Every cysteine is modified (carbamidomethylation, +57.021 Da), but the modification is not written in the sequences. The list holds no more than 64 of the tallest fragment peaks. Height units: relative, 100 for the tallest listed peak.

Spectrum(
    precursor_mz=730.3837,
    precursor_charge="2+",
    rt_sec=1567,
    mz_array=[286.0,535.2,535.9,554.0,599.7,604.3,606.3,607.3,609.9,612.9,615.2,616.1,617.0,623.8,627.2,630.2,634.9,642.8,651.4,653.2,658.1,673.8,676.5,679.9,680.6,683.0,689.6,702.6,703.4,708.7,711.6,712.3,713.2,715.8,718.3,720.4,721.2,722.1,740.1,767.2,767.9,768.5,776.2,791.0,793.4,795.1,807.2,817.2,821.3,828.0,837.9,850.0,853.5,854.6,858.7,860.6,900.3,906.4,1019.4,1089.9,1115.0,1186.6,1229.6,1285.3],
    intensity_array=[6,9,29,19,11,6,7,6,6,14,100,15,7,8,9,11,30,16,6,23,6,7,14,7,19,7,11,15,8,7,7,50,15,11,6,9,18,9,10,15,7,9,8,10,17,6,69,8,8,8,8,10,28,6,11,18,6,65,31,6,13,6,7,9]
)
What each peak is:
- 720.4: y6
- 807.2: y7
- 906.4: y8
- 1019.4: y9
- 1229.6: y11
- 615.2: y11^2
- 554.0: b5
- 653.2: b6
- 740.1: b7
- 900.3: b8
- 606.3: y11-H2O^2
- 721.2: precursor-H2O^2
Best hit: ETPIIVSCQSGLR
Match confidence: almost certain
Mods: only the fixed ones | Formula: C61H106N18O21S | Explained intensity: 38% | Backbone bonds with an ion: 6 of 12 | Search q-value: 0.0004 | Species: Trichococcus patagoniensis | Residues whose order the peaks leave open: E1-T2, P3-I4, Q9-R13

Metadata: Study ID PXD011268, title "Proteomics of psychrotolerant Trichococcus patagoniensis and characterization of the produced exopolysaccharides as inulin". Derived from Trichococcus patagoniensis. Conditions of this sample: strain: DSM 18806T; material: cells; treatment: growth at 30 °C; extract: French press lysate, in-gel tryptic digest; fraction: gel slice b. The peptides result from digestion with trypsin. The instrument was LTQ Orbitrap, and the fragmentation method was CID. Fragment tolerance: 0.5 m/z.